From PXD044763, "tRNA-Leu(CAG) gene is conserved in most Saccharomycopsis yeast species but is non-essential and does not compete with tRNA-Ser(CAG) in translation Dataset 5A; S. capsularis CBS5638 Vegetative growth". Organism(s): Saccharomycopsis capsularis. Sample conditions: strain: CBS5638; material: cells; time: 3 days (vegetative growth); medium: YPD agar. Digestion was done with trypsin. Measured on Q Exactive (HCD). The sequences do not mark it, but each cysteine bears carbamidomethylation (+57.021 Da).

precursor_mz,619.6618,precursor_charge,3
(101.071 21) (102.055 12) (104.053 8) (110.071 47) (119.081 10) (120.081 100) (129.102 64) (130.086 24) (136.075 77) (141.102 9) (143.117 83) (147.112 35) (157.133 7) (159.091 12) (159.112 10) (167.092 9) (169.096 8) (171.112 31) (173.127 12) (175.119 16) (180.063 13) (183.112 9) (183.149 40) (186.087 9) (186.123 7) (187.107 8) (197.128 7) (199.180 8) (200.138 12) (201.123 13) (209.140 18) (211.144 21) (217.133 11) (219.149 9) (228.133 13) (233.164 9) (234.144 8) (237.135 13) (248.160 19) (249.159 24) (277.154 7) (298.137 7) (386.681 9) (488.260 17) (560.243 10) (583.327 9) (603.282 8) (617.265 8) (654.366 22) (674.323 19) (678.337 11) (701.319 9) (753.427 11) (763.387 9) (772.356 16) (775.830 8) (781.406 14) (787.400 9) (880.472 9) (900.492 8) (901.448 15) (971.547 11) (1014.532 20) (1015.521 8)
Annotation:
| m/z | ion |
|---|---|
| 120.08 | Imm-F |
| 143.12 | a2+ |
| 129.10 | y1-H2O+ |
| 110.07 | Imm-H |
| 147.11 | y1+ |
| 171.11 | b2+ |
| 130.09 | y1-NH3+ |
| 101.07 | Imm-Q |
| 1014.53 | y9+ |
| 674.32 | y6+ |
| 488.26 | y4+ |
| 901.45 | y8+ |
| 787.40 | y7+ |
| 104.05 | Imm-M |
| 603.28 | y5+ |
| 617.27 | b6+ |
| 277.15 | y2-NH3+ |
Suggested sequence: AVM(+15.99)GQNLILNIADHGFK (99%)
Modifications: oxidation on M3
Monoisotopic mass: 1855.9615 Da
Share of listed intensity explained: 45%
Cleavages seen: 9 of 16
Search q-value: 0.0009
Protein: 6-phosphogluconate dehydrogenase, decarboxylating (DASC09_037920, A0AAV5QPG0)
Precursor neutral mass: 1855.964 Da
Cleavage: one end was not made by the enzyme
Residues the ladder does not order: A1-V2, M3-N6, H14-F16